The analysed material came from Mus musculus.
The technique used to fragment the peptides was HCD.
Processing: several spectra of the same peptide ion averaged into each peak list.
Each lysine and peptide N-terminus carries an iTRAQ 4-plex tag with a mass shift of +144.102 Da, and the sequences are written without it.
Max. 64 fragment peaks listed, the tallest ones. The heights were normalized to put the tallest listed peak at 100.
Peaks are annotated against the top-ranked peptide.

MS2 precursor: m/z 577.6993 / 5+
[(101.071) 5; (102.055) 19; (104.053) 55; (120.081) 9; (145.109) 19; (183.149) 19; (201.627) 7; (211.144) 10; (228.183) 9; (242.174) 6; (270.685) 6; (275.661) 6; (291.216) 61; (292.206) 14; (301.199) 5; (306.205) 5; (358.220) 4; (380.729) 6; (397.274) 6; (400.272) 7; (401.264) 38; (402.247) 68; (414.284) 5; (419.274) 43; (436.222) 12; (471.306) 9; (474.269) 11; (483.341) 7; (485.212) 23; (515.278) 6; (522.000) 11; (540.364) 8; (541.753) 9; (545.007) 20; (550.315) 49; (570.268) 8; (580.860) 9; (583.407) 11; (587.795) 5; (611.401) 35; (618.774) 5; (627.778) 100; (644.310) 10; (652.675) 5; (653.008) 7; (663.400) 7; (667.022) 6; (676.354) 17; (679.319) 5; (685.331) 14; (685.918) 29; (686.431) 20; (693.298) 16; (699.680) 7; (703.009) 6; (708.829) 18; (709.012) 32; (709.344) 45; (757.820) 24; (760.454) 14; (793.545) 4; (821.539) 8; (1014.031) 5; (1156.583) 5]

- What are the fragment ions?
  291.216 -> y1 +K, 419.274 -> y2 +Q, 550.315 -> y3 +M, 275.661 -> y3^2, 663.400 -> y4 +L, 760.454 -> y5 +P, 380.729 -> y5^2, 580.860 -> y8^2 +KGA, 474.269 -> b3 +TLD, 485.212 -> b7^2, 541.753 -> b8^2 +L, 570.268 -> b9^2 +G, 627.778 -> b10^2 +D, 693.298 -> b11^2 +M, 757.820 -> b12^2 +E, 685.331 -> b16^3, 709.012 -> b17^3 +A, 401.264 -> y2-18, 402.247 -> y2-17, 201.627 -> y2-17^2, 436.222 -> b7-98^2, 1156.583 -> b10-98, 618.774 -> b10-18^2, 644.310 -> b11-98^2, 708.829 -> b12-98^2, 1014.031 -> b17-98^2, 183.149 -> int. PL-28, 211.144 -> int. PL, 483.341 -> int. PLK, 540.364 -> int. PLKG, 611.401 -> int. PLKGA, 101.071 -> immonium Q, 102.055 -> immonium E, 104.053 -> immonium M, 145.109 -> whole tag, 709.344 -> b17^3+i

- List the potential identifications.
  * TLDRS[+79.9663]GDLGDMEPLKGAPLMQK [95%]

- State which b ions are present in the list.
  b3, b7, b8, b9, b10, b11, b12, b16 and b17.